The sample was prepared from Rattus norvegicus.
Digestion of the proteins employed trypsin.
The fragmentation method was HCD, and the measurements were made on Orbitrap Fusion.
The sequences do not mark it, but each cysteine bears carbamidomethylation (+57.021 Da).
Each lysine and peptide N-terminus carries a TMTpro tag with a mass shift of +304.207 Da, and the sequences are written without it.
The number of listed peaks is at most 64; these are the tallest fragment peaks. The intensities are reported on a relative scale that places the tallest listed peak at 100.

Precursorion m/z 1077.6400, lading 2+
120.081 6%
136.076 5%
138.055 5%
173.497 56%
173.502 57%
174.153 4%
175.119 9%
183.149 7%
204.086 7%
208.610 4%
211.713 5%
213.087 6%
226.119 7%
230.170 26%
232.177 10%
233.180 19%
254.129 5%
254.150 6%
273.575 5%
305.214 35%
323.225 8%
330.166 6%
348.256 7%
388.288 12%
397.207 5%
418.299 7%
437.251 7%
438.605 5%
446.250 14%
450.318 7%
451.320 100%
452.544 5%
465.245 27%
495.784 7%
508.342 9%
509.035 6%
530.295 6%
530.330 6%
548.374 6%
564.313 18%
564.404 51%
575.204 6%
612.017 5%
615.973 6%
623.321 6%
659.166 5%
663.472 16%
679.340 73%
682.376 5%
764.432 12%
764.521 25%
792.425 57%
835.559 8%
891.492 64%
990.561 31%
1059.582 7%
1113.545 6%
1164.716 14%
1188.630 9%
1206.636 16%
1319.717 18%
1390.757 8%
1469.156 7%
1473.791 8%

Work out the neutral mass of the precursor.
Taking the proton mass 1.00728 off the m/z and then multiplying by 2 gives 2153.265 Da.

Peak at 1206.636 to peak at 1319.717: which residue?
Observed 113.081, residue mass 113.084, matched to leucine or isoleucine (L/I).

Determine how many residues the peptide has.
A total of 14 residues.

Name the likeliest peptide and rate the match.
1. CVDLVVSELATVIK: 99%

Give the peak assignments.
cleaved tag 305.214, internal SEL 330.166, a1 437.251, y1 451.320, b1 465.245, b2 564.313, y2 564.404, y3 663.472, b3 679.340, a4 764.432, y4 764.521, b4 792.425, y5 835.559, b5 891.492, b6 990.561, b7-H2O 1059.582, y8 1164.716, b8-H2O 1188.630, b8 1206.636, b9 1319.717, b10 1390.757, b11-H2O 1473.791

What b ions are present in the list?
b1, b2, b3, b4, b5, b6, b8, b9 and b10.